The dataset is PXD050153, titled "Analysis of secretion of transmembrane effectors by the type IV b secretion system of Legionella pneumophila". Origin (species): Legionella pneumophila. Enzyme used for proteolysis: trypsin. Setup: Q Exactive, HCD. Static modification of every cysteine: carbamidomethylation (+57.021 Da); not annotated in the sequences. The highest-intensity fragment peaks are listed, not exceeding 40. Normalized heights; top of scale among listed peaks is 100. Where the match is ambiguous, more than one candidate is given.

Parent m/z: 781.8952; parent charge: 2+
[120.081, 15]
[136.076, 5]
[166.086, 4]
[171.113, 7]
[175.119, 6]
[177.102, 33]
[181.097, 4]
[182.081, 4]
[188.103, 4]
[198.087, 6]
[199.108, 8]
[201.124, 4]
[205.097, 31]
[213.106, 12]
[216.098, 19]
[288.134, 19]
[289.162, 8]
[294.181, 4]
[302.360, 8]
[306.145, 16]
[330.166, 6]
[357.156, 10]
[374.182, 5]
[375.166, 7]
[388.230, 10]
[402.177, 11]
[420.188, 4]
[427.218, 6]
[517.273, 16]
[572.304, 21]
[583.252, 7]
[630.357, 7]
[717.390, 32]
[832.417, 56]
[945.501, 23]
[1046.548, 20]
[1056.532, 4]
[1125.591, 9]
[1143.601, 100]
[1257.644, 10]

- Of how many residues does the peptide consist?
  It contains 14 residues.

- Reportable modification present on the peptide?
  No modifications to list.

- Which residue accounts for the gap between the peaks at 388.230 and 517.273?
  The distance between the peaks is 129.043, which fits the residue mass of glutamate (E), 129.043.

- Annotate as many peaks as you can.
  m/z 175.119: y1 +R
m/z 289.162: y2 +N
m/z 388.230: y3 +V
m/z 517.273: y4 +E
m/z 630.357: y5 +I
m/z 717.390: y6 +S
m/z 832.417: y7 +D
m/z 945.501: y8 +I
m/z 1046.548: y9 +T
m/z 1143.601: y10 +P
m/z 572.304: y10^2
m/z 1257.644: y11 +N
m/z 205.097: b2 +GF
m/z 306.145: b3 +T
m/z 420.188: b4 +N
m/z 1125.591: y10-H2O
m/z 288.134: b3-H2O
m/z 402.177: b4-H2O
m/z 177.102: a2
m/z 171.113: internal PT-CO
m/z 181.097: internal PT-H2O
m/z 188.103: internal TN-CO
m/z 198.087: internal TN-H2O
m/z 199.108: internal PT
m/z 201.124: internal SI
m/z 216.098: internal TN
m/z 330.166: internal TID
m/z 427.218: internal PTID
m/z 120.081: imm(F)

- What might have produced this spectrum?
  {"GFTNPTIDSIEVNR": "confident"}

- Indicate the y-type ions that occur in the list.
  y1, y2, y3, y4, y5, y6, y7, y8, y9, y10 and y11.